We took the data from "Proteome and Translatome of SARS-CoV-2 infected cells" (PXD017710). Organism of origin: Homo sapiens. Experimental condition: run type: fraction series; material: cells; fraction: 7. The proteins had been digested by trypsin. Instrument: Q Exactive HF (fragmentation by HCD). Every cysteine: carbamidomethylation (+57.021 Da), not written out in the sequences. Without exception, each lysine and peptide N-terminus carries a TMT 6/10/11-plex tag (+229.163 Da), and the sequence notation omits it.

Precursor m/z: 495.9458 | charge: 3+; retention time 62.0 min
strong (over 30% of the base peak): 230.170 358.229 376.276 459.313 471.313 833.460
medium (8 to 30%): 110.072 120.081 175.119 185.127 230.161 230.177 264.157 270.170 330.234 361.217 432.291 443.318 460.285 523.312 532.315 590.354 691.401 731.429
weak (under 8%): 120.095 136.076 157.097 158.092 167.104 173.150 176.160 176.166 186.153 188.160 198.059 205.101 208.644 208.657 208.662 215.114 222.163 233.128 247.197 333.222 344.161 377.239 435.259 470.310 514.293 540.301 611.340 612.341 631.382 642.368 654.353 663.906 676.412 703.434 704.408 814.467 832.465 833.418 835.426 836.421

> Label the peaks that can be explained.
376.276 y(1) | 523.312 y(2) | 654.353 y(3) | 358.229 b(1) | 471.313 b(2) | 731.429 b(4) | 459.313 y(2)-CH4SO | 590.354 y(3)-CH4SO | 691.401 y(4)-CH4SO | 814.467 b(5)-H2O | 330.234 a(1) | 443.318 a(2) | 703.434 a(4) | 136.076 imm(Y) | 230.170 cleaved tag

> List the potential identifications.
1) QIPYTMM(ox)K (prob. 0.95)

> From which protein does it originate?
Solute carrier family 25 member 3 (SLC25A3, Q00325), residues 227 to 234.